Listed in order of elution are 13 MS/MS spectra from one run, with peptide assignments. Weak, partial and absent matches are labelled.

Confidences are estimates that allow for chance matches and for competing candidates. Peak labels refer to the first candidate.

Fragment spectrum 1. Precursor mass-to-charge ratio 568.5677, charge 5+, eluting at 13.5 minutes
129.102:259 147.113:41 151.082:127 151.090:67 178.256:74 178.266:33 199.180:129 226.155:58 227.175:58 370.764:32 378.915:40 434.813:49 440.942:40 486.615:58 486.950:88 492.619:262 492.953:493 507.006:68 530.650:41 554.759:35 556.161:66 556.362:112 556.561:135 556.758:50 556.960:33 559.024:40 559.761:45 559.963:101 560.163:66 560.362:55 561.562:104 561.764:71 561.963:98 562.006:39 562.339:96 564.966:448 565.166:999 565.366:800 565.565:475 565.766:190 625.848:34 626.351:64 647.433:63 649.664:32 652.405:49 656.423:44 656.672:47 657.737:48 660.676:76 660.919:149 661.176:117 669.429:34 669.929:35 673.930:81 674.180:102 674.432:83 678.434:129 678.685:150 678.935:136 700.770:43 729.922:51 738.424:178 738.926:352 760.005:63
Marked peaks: 147.113 y1 +K, 647.433 y10++, 760.005 y12++ +PK, 507.006 y12+++, 657.737 y16+++, 370.764 b6++, 434.813 b7++ +K, 440.942 b11+++, 129.102 y1-H2O, 564.966 precursor-H2O^5, 565.166 precursor-NH3^5, 565.366 precursor-NH3^5 iso1, 565.565 precursor-NH3^5 iso2, 565.766 precursor-NH3^5 iso3
Possible sequences:
- AKKRKKKSYTTPKKNKHKRKKVK	60%
Precursor neutral mass: 2837.802 Da

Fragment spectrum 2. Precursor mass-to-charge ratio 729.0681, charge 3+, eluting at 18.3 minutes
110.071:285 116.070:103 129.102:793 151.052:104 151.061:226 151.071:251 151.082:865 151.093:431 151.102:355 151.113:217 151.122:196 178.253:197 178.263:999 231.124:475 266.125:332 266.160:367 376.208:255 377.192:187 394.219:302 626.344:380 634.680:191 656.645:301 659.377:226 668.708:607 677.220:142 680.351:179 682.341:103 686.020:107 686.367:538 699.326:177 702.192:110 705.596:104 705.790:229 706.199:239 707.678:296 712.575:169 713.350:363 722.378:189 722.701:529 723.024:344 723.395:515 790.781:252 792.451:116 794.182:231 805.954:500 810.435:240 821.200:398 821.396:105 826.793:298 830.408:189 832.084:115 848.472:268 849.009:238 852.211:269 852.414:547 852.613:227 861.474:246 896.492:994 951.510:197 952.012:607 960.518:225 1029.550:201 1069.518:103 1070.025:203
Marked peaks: 682.341 y6, 810.435 y7 +K, 896.492 y15++, 960.518 y16++ +Q, 686.367 y17+++ +H, 266.160 b2 +KH, 394.219 b3 +Q, 951.510 y16-H2O++, 952.012 y16-NH3++, 376.208 b3-H2O, 377.192 b3-NH3, 723.395 precursor-NH3+++, 110.071 imm H
Possible sequences:
- KHQPHKVTQYKKGKDSLY	60%
Precursor neutral mass: 2184.182 Da

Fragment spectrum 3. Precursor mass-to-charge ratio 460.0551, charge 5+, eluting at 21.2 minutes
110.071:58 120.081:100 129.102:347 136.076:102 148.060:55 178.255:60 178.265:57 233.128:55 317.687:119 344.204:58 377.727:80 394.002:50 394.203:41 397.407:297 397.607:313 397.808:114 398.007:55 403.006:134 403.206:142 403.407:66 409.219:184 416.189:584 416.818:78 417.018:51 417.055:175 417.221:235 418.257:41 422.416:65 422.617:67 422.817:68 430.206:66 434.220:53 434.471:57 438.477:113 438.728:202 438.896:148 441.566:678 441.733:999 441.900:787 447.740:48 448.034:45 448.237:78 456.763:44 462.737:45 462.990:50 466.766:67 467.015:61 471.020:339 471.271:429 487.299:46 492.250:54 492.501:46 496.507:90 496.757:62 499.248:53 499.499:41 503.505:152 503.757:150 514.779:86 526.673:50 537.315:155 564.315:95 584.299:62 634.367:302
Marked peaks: 148.060 y1 +E, 514.779 y8++, 564.315 y9++ +V, 416.189 b4, 447.740 b8++, 438.728 b8-H2O++, 110.071 imm H, 120.081 imm F, 136.076 imm Y
Possible sequences:
- RSGDHRGKFKVASFRKKYE	90%
Precursor neutral mass: 2295.239 Da

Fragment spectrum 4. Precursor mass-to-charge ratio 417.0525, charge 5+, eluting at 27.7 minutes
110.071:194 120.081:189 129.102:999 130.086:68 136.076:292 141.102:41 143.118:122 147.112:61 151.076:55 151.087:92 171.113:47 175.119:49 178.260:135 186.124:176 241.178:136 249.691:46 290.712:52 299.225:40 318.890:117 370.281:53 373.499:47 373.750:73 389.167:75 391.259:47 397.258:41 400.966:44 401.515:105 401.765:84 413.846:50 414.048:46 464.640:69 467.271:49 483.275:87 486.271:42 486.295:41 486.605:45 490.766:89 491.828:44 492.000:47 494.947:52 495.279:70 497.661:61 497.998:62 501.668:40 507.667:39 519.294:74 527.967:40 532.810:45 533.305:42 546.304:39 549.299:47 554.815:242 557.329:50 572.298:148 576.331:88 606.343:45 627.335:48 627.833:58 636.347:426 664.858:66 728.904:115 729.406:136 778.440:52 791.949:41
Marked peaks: 147.112 y1 +K, 554.815 y10++, 636.347 y11++ +Y, 467.271 y12+++ +K, 728.904 y13++ +G, 486.271 y13+++, 778.440 y14++ +V, 519.294 y14+++, 129.102 b2++ +KK, 130.086 y1-NH3, 546.304 y10-NH3++, 627.335 y11-H2O++, 627.833 y11-NH3++, 143.118 int GI-CO, 171.113 int GI, 186.124 int GK, 136.076 imm Y, 486.605 y13+++ iso1, 729.406 y13++ iso1
Possible sequences:
- KKVGIVGKYGTRYGASLRK	90%
Precursor neutral mass: 2080.226 Da

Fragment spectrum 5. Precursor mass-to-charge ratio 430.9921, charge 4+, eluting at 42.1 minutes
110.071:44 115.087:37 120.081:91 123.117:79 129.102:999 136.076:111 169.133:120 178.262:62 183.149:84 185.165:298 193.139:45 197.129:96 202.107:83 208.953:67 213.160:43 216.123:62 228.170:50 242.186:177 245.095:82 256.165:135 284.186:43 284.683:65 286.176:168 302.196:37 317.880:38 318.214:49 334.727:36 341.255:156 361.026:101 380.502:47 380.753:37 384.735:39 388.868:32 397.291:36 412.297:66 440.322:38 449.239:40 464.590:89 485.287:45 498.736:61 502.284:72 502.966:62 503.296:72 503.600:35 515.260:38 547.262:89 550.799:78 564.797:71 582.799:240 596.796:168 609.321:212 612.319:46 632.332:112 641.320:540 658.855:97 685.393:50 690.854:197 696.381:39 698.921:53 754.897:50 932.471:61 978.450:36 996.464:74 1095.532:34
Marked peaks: 286.176 y3 +PVA, 449.239 y4 +Y, 641.320 y11++, 690.854 y12++ +V, 754.897 y13++ +K, 503.600 y13+++, 213.160 b2 +VI, 341.255 b3 +K, 440.322 b4 +V, 609.321 y11-CH4SO++, 658.855 y12-CH4SO++, 185.165 a2, 136.076 imm Y
Possible sequences:
- VIKVPMM[Oxidation]NSKKYPVA	45%
- VIKVPM[Oxidation]MNSKKYPVA	45%
Too few site-determining ions to place the modification firmly.
Precursor neutral mass: 1719.939 Da

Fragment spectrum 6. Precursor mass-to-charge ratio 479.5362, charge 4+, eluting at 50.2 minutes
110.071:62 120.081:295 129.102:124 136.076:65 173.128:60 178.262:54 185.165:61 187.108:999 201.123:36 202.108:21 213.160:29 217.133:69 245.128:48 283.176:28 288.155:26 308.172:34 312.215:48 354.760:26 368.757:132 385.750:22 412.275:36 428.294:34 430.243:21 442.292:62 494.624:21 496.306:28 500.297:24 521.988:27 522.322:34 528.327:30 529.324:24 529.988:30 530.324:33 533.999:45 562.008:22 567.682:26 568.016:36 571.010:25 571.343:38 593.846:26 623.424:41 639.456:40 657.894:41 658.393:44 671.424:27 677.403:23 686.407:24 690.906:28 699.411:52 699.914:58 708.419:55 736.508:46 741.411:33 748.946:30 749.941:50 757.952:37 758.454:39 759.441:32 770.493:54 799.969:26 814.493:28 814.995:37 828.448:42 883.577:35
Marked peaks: 187.108 y2 +PA, 288.155 y3 +T, 245.128 b2 +FP, 430.243 b4 +GK, 671.424 b6 +KL, 770.493 b7 +V, 385.750 b7++, 883.577 b8 +L, 442.292 b8++, 529.324 b10++ +SS, 593.846 b11++ +E, 657.894 b12++ +K, 708.419 b13++ +T, 757.952 b14++ +V, 814.493 b15++ +L, 699.411 b13-H2O++, 748.946 b14-H2O++, 217.133 a2, 173.128 int LS-CO, 185.165 int LV-CO, 201.123 int LS, 213.160 int LV, 283.176 int PGK, 623.424 int PGKKLV, 120.081 imm F, 658.393 b12++ iso1, 699.914 b13-H2O++ iso1, 758.454 b14++ iso1, 814.995 b15++ iso1
Possible sequences:
- FPGKKLVLSSEKTVLTPA	99%
Precursor neutral mass: 1914.116 Da

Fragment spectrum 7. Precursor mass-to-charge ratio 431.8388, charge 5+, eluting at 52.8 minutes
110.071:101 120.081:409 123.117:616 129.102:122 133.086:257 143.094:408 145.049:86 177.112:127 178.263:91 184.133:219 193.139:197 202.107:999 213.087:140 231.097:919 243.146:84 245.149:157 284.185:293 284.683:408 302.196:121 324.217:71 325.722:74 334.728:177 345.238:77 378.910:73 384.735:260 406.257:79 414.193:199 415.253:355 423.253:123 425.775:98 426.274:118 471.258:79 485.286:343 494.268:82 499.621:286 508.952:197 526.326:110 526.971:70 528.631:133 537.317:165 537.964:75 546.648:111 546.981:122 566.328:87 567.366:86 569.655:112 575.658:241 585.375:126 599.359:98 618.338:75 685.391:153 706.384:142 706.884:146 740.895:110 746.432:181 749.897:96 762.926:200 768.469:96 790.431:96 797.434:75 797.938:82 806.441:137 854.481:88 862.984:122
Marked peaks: 231.097 y2 +PD, 618.338 b5, 746.432 b6 +K, 423.253 b7++ +V, 706.384 b11++, 471.258 b11+++, 762.926 b12++ +L, 508.952 b12+++, 546.648 b13+++ +I, 862.984 b14++ +S, 575.658 b14+++, 213.087 y2-H2O, 110.071 imm H, 120.081 imm F, 546.981 b13+++ iso1, 706.884 b11++ iso1
Possible sequences:
- FSNRIKVWKDHLISVTPD	90%
Precursor neutral mass: 2154.158 Da

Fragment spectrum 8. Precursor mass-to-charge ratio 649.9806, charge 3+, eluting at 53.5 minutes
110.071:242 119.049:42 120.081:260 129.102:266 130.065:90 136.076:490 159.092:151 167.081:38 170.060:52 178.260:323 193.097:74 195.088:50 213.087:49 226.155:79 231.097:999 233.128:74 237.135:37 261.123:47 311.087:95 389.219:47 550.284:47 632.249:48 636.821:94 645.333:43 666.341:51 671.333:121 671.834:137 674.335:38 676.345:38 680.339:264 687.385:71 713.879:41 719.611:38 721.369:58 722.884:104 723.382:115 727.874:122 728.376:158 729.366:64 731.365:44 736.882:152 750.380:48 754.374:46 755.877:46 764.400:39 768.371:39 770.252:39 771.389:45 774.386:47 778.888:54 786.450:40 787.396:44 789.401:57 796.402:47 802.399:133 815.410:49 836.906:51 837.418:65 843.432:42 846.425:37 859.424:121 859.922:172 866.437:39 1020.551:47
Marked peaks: 231.097 y2 +PD, 261.123 b2 +YP, 389.219 b3 +K, 687.385 b6 +ANI, 786.450 b7 +V, 1020.551 b9 +AY, 636.821 b11++ +HD, 680.339 b12++ +S, 736.882 b13++ +I, 802.399 b14++ +M, 859.424 b15++ +N, 213.087 y2-H2O, 671.333 b12-H2O++, 727.874 b13-H2O++, 233.128 a2, 226.155 int PK, 110.071 imm H, 136.076 imm Y, 671.834 b12-H2O++ iso1, 728.376 b13-H2O++ iso1, 859.922 b15++ iso1
Possible sequences:
- YPKANIVAYHDSIMNPD	99%
Precursor neutral mass: 1946.920 Da

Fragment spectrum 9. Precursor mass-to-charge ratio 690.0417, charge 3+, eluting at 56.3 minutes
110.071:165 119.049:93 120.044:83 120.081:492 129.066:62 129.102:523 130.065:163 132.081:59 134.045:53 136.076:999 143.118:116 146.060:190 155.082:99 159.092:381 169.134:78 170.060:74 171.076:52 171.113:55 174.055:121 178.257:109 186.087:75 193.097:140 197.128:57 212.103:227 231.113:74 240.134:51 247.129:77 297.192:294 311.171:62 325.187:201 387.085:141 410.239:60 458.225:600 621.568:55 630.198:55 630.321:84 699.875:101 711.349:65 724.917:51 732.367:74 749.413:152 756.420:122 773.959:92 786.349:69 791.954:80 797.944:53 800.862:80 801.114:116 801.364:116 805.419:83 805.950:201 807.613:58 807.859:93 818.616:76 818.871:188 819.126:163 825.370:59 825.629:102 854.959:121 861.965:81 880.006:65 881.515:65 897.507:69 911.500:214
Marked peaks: 134.045 y1 +D, 247.129 y2 +I, 458.225 y5 +PGG, 197.128 b2 +VP, 311.171 b4 +GG, 410.239 b5 +V, 881.515 b9, 699.875 b14++, 749.413 b15++ +V, 805.950 b16++ +I, 911.500 b19++ +PGG, 169.134 a2
Possible sequences:
- VPGGVKTIEANGKM[Oxidation]VIPGGID	90%
Precursor neutral mass: 2067.103 Da

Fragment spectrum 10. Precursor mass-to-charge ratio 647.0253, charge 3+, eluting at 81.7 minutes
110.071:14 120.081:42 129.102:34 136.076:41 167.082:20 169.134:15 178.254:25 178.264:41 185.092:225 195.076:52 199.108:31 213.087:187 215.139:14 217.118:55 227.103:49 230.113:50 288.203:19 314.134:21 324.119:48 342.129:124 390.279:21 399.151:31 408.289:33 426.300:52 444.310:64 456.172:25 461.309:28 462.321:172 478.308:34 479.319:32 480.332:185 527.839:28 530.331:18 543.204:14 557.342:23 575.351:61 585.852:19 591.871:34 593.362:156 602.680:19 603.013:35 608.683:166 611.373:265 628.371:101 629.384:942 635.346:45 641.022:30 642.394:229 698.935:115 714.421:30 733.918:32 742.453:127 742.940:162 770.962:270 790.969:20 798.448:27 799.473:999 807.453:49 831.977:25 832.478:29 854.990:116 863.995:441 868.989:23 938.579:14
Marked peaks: 288.203 y2 +RI, 530.331 y4 +IE, 478.308 y8++, 527.839 y9++ +V, 591.871 y10++ +Q, 642.394 y11++ +T, 698.935 y12++ +I, 742.453 y13++ +S, 770.962 y14++ +G, 799.473 y15++ +G, 863.995 y16++ +E, 608.683 y17+++ +P, 213.087 b2 +DP, 342.129 b3 +E, 399.151 b4 +G, 456.172 b5 +G, 543.204 b6 +S, 938.579 y8-NH3, 854.990 y16-H2O++, 195.076 b2-H2O, 324.119 b3-H2O, 185.092 a2, 314.134 a3, 641.022 precursor-H2O+++, 199.108 int PE-CO, 215.139 int IT, 227.103 int PE, 230.113 int TQ
Possible sequences:
- DPEGGSITQVARVVIERI	99%
Precursor neutral mass: 1938.054 Da

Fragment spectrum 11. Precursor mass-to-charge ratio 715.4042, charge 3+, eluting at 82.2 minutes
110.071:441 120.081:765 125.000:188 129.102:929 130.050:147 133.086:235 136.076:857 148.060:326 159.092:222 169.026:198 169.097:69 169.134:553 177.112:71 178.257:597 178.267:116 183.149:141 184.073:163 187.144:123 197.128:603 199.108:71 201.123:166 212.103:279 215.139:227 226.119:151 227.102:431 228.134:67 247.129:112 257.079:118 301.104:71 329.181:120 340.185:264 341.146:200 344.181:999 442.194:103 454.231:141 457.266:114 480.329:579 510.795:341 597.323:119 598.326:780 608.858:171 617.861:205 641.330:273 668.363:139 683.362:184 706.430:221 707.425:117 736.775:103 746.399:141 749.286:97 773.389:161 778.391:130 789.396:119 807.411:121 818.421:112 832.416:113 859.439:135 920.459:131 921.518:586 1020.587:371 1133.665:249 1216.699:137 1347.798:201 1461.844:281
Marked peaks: 148.060 y1 +E, 247.129 y2 +V, 344.181 y3 +P, 457.266 y4 +L, 683.362 y6 +PE, 480.329 b4, 706.430 b6 +PE, 921.518 b8 +SQ, 1020.587 b9 +V, 510.795 b9++, 1133.665 b10 +I, 617.861 b11++ +T, 1347.798 b12 +I, 1461.844 b13 +N, 130.050 y1-H2O, 1216.699 b11-H2O, 608.858 b11-H2O++, 329.181 int TIN, 340.185 int IPE, 341.146 int NPE, 442.194 int PESQ, 454.231 int INPE
Possible sequences:
- RLPIPESQVITINPELPVE	99%
Precursor neutral mass: 2143.191 Da

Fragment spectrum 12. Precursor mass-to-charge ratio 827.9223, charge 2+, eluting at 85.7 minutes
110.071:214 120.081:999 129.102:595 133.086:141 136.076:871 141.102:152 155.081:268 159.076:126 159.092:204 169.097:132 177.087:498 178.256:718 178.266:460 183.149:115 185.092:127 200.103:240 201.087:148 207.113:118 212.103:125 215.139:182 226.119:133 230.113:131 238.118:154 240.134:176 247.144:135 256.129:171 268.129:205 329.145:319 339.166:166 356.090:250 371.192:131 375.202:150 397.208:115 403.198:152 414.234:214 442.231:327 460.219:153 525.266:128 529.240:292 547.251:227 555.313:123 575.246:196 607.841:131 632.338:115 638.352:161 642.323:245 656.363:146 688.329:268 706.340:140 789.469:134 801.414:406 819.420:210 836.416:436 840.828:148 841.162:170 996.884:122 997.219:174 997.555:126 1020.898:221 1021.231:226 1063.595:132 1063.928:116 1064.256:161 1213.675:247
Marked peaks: 177.087 y2 +TG, 836.416 y9, 200.103 b3 +AGA, 329.145 b4 +E, 442.231 b5 +I, 555.313 b6 +L, 656.363 b7 +T, 819.420 b8 +Y, 159.076 y2-H2O, 638.352 b7-H2O, 801.414 b8-H2O, 414.234 a5, 238.118 int PSA-H2O, 256.129 int PSA, 371.192 int GAEI, 403.198 int PSAF, 460.219 int PSAFG, 547.251 int PSAFGS, 120.081 imm F, 136.076 imm Y
Possible sequences:
- AGAEILTYPSAFGSITG	90%
Precursor neutral mass: 1653.830 Da

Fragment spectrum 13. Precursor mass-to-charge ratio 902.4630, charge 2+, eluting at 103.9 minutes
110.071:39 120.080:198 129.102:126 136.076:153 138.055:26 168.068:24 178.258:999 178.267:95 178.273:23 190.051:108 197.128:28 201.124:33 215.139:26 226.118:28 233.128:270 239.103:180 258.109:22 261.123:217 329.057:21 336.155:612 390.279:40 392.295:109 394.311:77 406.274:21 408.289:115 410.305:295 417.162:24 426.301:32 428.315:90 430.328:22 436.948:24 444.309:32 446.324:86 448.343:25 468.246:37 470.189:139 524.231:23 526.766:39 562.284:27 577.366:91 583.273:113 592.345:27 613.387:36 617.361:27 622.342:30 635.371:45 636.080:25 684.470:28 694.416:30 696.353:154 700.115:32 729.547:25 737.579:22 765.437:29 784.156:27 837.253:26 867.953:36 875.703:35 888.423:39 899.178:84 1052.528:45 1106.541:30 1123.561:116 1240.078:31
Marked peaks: 239.103 y2 +YG, 336.155 y3 +P, 470.189 b4, 583.273 b5 +I, 696.353 b6 +L, 1052.528 b9 +LNE, 1123.561 b10 +A, 1106.541 b10-NH3, 468.246 int PQEI, 694.416 int PQEILL, 120.080 imm F, 136.076 imm Y
Possible sequences:
- DPQEILLNEAFVVPYG	90%
Precursor neutral mass: 1802.911 Da

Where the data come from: The sample derives from Homo sapiens. Immunopeptidomics atlas of medulloblastoma: HLA class I and class II peptides were immunoprecipitated from tumors of patients and sequenced by LC-MS/MS to find tumor-associated antigens, compared against a benign immunopeptidome database and integrated with transcriptomic and epigenetic data. Each tumor gives HLA class I and, for some, class II eluates, often with repeated injections. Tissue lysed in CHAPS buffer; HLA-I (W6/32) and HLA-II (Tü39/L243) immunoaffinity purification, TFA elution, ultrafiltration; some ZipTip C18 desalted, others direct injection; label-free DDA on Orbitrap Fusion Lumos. Sample details: material: brain tumor tissue; clinical group: medulloblastoma; extract: HLA class II immunoprecipitation (Tü39 and L243). The analysis was done without digesting the sample with a protease. For these measurements the instrument was Orbitrap Fusion Lumos and fragmentation was done by HCD.